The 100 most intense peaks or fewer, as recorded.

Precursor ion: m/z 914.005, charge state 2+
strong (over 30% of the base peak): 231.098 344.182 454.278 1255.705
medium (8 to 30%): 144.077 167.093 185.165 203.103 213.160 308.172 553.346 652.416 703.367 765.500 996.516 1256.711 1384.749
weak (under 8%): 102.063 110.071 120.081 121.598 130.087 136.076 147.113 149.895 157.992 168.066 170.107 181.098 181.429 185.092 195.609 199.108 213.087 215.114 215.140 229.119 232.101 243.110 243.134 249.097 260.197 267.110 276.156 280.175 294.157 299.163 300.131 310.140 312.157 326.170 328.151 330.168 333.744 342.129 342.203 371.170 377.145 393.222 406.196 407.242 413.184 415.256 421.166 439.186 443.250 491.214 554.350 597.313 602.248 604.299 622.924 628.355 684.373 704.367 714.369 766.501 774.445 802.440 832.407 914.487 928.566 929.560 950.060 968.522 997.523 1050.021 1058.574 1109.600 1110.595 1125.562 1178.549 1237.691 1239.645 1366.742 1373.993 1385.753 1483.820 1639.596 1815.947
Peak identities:
ion	m/z
y4	454.278
y5 +V	553.346
y6 +V	652.416
y7 +L	765.500
y8 +Y	928.566
y11 +PTE	1255.705
y11²⁺	628.355
y12 +E	1384.749
y13 +V	1483.820
b2 +TE	231.098
b3 +L	344.182
b4 +V	443.250
y11-H2O	1237.691
y12-H2O	1366.742
b2-H2O	213.087
b3-H2O	326.170
a2	203.103
a4	415.256
int PT-H2O	181.098
int LV-CO	185.165
int PT	199.108
int LV	213.160
int EL-CO	215.140
int VE	229.119
int EL	243.134
int EPT-H2O	310.140
int EPT	328.151
int ELV	342.203
int EYL	406.196
int PTEY	491.214
int PTEYL	604.299
int PTEYLV	703.367
immonium H	110.071
immonium Y	136.076
b2 M+1	232.101
y5 M+1	554.350
int PTEYLV M+1	704.367
y7 M+1	766.501
y11 M+1	1256.711
y12 M+1	1385.753
Top candidate: TELVEPTEYLVVHLKG (high)
Modified residues: none
Chemical formula: C84H135N19O26
Theoretical neutral mass: 1825.9826 Da
Cleavages seen: 9 of 15
Species: Homo sapiens
Neutral mass: 1825.995 Da
Stretches of unproven order: T1-E2, P6-E8, H13-G16

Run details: Sample origin: Homo sapiens. Sample details: clinical group: histologically normal; time: adult; material: kidney; extract: basic reversed-phase peptide fractionation; method: basic reversed-phase fractionation, LTQ Orbitrap Velos; fraction: 20. Fragmentation used: HCD.